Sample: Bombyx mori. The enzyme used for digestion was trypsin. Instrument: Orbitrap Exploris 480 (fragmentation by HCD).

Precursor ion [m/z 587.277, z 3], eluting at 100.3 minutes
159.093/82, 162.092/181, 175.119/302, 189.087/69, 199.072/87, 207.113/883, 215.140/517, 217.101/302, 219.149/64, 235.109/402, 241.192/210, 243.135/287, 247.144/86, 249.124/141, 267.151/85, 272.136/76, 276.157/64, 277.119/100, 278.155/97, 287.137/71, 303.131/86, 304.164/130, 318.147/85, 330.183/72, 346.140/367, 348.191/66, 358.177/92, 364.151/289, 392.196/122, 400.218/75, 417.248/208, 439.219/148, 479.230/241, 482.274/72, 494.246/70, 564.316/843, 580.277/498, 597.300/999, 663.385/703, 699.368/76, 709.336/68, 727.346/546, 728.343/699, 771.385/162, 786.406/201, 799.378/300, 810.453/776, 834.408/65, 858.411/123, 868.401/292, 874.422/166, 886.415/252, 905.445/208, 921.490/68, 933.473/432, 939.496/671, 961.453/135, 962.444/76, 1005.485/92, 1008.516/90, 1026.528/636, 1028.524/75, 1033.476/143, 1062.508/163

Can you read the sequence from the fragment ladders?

Converting the precursor at m/z 587.277 (3+) to neutral mass gives 1758.809 Da.

y ladder from the C-terminus, baseline water + proton = 19.018:
y2 278.155: +259.137 = possibly K + M (order not shown)
y3 392.196: +114.041 = N
y4 479.230: +87.034 = S
y5 580.277: +101.047 = T
y6 727.346: +147.069 = F
y7 874.422: +147.076 = F
y8 961.453: +87.031 = S
The whole peptide (MH+) lies 798.36 above the last y ion, matching an unread stretch

Take a proton (1.007) as the start and read the b series from the N-terminus:
b2 272.136: +271.129 = possibly D + R (order not shown)
b4 482.274: +210.138 = possibly L/I + P (order not shown)
b5 597.300: +115.026 = D
b6 728.343: +131.043 = M
b7 799.378: +71.035 = A
b8 886.415: +87.037 = S
b9 1033.476: +147.061 = F

Together the steps give [gap 271.129][gap 210.138]DMASFFTSN[gap 259.137], with each open stretch written as its mass.

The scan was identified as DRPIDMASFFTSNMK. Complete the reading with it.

DR weighs 271.128, for the gap of 271.129.
PI weighs 210.137, for the gap of 210.138.
MK weighs 259.135, for the gap of 259.137.
Its calculated mass is 1758.807 Da, and the precursor gives 1758.809.

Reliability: 0.99
Peak labels: y2 (278.155), y3 (392.196), y4 (479.230), y5 (580.277), y6 (727.346), y7 (874.422), y8 (961.453), b2 (272.136), b4 (482.274), b5 (597.300), b6 (728.343), b7 (799.378), b8 (886.415), b9 (1033.476), y6-H2O (709.336), b8-H2O (868.401), a7 (771.385), a8 (858.411), a9 (1005.485), internal TSN (303.131)